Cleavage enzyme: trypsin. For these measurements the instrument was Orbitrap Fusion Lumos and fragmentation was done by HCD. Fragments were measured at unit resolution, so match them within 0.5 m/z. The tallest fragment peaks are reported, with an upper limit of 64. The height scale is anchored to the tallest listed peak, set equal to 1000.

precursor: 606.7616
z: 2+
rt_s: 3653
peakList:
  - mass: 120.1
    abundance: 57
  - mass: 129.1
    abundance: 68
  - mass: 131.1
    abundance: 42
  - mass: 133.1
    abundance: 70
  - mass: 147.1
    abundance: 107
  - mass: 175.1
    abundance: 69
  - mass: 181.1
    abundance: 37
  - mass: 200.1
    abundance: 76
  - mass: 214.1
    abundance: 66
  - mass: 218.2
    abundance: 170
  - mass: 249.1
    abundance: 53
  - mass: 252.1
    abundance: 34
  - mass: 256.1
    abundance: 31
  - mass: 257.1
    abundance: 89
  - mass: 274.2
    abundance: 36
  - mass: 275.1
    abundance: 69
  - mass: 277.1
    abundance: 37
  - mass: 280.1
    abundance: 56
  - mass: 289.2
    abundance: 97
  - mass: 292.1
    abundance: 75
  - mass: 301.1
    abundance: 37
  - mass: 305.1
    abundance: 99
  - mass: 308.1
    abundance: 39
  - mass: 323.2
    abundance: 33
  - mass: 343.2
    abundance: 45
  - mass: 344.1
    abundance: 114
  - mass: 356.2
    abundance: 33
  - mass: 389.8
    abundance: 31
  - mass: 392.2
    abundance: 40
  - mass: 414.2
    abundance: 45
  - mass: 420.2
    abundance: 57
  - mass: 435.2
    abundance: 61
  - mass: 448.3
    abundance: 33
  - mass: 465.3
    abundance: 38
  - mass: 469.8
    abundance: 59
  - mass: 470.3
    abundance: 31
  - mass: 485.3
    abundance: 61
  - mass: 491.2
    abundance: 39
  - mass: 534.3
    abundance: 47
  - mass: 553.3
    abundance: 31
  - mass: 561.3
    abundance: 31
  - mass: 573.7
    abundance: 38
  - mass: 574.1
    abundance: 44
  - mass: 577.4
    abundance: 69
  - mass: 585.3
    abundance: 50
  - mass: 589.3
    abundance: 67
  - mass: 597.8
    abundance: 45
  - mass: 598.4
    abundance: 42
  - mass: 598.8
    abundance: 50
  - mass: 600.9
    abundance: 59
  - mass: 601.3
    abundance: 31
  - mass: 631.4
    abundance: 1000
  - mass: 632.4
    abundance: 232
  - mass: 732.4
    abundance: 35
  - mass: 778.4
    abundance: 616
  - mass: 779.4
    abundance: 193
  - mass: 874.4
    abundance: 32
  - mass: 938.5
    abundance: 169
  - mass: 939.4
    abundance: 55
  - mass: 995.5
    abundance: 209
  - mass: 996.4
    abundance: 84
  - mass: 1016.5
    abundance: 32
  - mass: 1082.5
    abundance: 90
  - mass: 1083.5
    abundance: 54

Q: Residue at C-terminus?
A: K, that is, lysine.

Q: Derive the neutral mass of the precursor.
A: 1211.509 Da, the result of (m/z minus 1.00728) times 2.

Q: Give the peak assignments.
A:
mz,ion
147.1,y1 +K
289.2,y3 +AA
420.2,y4 +M
534.3,y5 +N
631.4,y6 +P
778.4,y7 +F
389.8,y7^2
938.5,y8 +C[+57.0215]
469.8,y8^2
1082.5,y10 +SG
131.1,b1 +[+43.0058]-S
275.1,b3 +SG
435.2,b4 +C[+57.0215]
129.1,y1-18
200.1,b2-18
257.1,b3-18
218.2,b2 or y2
995.5,y9 or b9
597.8,precursor-18^2
120.1,immonium F
632.4,y6 13C
779.4,y7 13C
939.4,y8 13C
1083.5,y10 13C

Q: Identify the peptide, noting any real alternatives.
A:
#1 [+43.0058]-SSGC[+57.0215]FPNMAAK | fairly high, 85%

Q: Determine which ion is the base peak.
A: The ion y6 gives the peak at m/z 631.4; it corresponds to the last 6 residues (PNMAAK), charge 1+.

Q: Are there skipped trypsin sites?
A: None present.